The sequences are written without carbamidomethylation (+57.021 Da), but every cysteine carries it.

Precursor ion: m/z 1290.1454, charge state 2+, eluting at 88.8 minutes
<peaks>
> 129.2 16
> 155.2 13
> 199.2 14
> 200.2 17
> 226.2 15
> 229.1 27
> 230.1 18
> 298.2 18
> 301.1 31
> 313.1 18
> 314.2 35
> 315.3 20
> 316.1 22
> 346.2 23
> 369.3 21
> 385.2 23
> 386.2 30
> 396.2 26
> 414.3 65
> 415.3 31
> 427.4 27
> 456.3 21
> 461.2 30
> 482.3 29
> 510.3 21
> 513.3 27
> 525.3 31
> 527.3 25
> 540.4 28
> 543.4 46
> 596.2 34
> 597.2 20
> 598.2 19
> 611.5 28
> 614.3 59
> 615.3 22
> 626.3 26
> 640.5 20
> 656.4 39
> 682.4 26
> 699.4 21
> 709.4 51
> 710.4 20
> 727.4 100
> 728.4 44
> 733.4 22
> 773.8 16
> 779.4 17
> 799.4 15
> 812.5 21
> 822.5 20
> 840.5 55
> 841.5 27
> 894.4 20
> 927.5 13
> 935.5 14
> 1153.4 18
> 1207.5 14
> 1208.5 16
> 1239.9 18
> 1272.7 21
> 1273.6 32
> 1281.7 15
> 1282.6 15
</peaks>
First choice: ITGAALEALLPEQPQQADSGDKPTE [90%]
Formula: C110H179N29O42
Backbone bonds with an ion: 8 of 24
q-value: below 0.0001
Taxon: Mycolicibacterium smegmatis
Neutral mass: 2578.276 Da
Order taken from the database: I1-A5, L10-Q13, P14-D18, S19-K22, P23-E25
Annotation: {"y3": 346.2, "y7": 733.4, "y12": 1272.7, "b5": 414.3, "b6": 527.3, "b7": 656.4, "b8": 727.4, "b9": 840.5, "y4-H2O": 456.3, "b5-H2O": 396.2, "b8-H2O": 709.4, "b9-H2O": 822.5, "b10-H2O": 935.5, "a5": 386.2, "a8": 699.4, "a9": 812.5, "b8-H2O M+1": 710.4, "b8 M+1": 728.4, "b9 M+1": 841.5}

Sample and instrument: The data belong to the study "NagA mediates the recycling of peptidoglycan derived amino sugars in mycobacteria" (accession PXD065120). Species sampled: Mycolicibacterium smegmatis. The sample: material: whole cells; medium: Middlebrook 7H9; time: mid-exponential phase (OD600 0.8); genotype: wild type. Peptides were produced with trypsin as the protease. Mass spectrometer: Orbitrap Fusion. The fragment scans are low resolution (about ±0.5 m/z).